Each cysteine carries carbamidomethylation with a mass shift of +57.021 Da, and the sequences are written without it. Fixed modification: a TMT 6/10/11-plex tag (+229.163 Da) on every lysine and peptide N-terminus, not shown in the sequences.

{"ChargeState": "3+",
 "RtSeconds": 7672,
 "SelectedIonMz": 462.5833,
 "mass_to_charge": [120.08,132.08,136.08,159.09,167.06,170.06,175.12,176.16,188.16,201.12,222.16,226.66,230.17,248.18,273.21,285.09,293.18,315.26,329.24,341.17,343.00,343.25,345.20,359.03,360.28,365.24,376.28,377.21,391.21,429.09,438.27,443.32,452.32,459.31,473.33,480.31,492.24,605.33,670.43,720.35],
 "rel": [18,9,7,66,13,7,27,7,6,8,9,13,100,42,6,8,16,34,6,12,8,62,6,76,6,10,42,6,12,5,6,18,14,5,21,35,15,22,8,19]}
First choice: IHWDLSTER - 0.99
Modified residues: only the fixed ones
Monoisotopic mass: 1384.7302 Da
Error: -1.5 ppm
Matched intensity: 50%
Backbone bonds with an ion: 6 of 8
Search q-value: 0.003
Species: Homo sapiens
What each peak is:
175.12 → y1
492.24 → y4
605.33 → y5
720.35 → y6
343.25 → b1
480.31 → b2
391.21 → b4++
315.26 → a1
452.32 → a2
159.09 → immonium W
230.17 → intact tag

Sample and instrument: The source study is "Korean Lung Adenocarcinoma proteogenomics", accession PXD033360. In terms of species, the sample is from Homo sapiens. Sample conditions: material: lung tissue; clinical group: never-smoker lung adenocarcinoma without EGFR or ALK alteration; extract: tryptic peptides, high-pH reversed-phase fraction, global proteome; fraction: 24. Enzyme used for proteolysis: trypsin. Data were collected with HCD fragmentation on Q Exactive.